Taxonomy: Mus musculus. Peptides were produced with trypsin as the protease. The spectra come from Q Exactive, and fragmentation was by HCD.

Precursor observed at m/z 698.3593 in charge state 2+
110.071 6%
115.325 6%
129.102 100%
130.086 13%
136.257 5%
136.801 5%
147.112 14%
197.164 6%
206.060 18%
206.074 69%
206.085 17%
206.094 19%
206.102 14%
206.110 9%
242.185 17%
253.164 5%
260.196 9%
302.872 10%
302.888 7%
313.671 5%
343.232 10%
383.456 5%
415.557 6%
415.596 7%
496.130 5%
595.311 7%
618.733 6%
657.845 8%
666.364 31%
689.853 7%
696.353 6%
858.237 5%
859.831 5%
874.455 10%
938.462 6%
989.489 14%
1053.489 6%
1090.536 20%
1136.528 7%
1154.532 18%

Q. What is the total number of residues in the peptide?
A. Its length is 12 residues.

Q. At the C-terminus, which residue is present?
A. K = lysine.

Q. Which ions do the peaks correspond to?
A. 147.112 (y1), 260.196 (y2), 595.311 (y5), 696.353 (y6), 938.462 (y8), 1053.489 (y9), 1154.532 (y10), 242.185 (b2), 343.232 (b3), 989.489 (b9), 1136.528 (b10), 129.102 (y1-H2O), 130.086 (y1-NH3), 874.455 (y8-CH4SO), 1090.536 (y10-CH4SO), 666.364 (parent-CH4SO++), 689.853 (parent-NH3++)

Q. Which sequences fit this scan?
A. KLTDNQTSTM(+15.99)IK
Probability: 0.99

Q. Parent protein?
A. Protein argonaute-4 (Ago4, Q8CJF8), residues 345 to 356 (not unique: other genes encoding it, 2).

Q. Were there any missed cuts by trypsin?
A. 1, C-terminal to K1.